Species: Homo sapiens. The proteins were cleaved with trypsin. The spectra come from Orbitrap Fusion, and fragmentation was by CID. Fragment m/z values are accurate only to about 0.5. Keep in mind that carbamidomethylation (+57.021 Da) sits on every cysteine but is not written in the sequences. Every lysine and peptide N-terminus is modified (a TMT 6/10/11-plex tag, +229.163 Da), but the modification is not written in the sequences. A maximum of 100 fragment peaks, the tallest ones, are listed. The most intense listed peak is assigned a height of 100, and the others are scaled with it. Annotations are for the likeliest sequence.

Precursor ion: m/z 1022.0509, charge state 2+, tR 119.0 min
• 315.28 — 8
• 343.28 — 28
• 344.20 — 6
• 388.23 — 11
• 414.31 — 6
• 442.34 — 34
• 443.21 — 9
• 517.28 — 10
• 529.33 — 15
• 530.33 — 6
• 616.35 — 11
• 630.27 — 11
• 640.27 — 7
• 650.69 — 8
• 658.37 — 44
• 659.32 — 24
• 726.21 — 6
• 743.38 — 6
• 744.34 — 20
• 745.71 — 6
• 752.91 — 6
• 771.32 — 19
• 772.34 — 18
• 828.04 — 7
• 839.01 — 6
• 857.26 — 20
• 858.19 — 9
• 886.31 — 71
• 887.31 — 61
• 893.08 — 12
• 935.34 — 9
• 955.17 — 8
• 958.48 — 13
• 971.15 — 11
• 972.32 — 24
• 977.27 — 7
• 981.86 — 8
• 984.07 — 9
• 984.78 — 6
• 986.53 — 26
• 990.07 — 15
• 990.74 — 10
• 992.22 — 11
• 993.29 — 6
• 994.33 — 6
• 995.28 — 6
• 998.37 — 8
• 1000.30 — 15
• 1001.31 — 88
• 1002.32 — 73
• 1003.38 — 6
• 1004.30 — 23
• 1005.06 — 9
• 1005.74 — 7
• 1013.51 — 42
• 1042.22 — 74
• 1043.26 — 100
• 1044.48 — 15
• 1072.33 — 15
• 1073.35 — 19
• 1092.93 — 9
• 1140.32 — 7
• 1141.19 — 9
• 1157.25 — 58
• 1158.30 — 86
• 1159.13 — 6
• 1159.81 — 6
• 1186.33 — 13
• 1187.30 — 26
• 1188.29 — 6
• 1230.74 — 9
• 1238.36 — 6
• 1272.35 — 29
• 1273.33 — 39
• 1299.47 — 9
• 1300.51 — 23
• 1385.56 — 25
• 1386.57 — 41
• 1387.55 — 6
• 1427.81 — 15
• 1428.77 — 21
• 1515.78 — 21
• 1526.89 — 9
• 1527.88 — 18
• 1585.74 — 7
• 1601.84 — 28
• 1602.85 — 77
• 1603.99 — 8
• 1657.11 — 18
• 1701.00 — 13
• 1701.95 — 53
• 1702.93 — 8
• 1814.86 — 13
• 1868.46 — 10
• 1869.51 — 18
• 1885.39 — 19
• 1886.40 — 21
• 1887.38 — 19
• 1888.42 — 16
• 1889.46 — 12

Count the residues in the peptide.
Length: 16 residues.

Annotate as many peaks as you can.
a(1) = 315.28, b(1) = 343.28, y(3) = 388.23, a(2) = 414.31, b(2) = 442.34, b(2) isotope = 443.21, y(4) = 517.28, b(3) = 529.33, b(3) isotope = 530.33, y(5) = 616.35, a(4) = 630.27, b(4)-H2O = 640.27, b(4) = 658.37, b(4) isotope = 659.32, y(6)-H2O = 726.21, a(5) = 743.38, y(6) = 744.34, b(5) = 771.32, y(7) = 857.26, y(7) isotope = 858.19, b(6) = 886.31, y(8) = 971.15, b(7) = 1001.31, y(9) = 1042.22, b(8) = 1072.33, y(10)-NH3 = 1140.32, y(10) = 1157.25, b(9) = 1186.33, y(11) = 1272.35, b(10) = 1299.47, y(12) = 1385.56, y(14) = 1601.84

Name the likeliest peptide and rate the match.
LVSELDDANLQVENVR
Certainty: 99%

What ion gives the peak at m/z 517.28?
m/z: 517.28 | Ion: y(4) | Description: the last 4 residues (ENVR), charge 1+

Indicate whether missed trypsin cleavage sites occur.
None were missed.

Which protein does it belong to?
Utrophin (UTRN, P46939), residues 1693 to 1708.

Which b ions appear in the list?
b1, b2, b3, b4, b5, b6, b7, b8, b9 and b10.